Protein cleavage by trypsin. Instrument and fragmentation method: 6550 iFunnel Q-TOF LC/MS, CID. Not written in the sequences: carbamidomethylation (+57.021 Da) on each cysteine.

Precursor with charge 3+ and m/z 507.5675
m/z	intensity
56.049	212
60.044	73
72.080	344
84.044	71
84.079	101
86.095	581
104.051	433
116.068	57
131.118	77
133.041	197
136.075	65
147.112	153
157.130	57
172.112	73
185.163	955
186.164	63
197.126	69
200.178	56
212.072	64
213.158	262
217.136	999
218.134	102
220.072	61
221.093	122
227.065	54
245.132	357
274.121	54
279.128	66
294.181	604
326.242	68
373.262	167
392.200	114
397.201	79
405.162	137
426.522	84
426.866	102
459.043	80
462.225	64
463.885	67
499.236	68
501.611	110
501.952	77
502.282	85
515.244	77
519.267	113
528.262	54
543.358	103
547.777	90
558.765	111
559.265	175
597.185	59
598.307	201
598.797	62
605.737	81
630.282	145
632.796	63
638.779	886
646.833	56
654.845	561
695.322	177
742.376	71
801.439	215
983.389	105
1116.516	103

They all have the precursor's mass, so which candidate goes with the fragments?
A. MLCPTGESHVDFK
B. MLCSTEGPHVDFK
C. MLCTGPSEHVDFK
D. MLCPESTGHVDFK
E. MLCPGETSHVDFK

Answer: B

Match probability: 99%
What each peak is: 147.112 y1, 294.181 y2, 742.376 y6, 515.244 y9^2+, 1116.516 y10, 558.765 y10^2+, 638.779 y11^2+, 695.322 y12^2+, 463.885 y12^3+, 245.132 b2, 405.162 b3, 630.282 y11-17^2+, 217.136 a2, 274.121 int(LC), 60.044 immonium S, 72.080 immonium V, 84.044 immonium E-18, 84.079 immonium K-17, 86.095 immonium L/I, 104.051 immonium M, 133.041 immonium C(cam)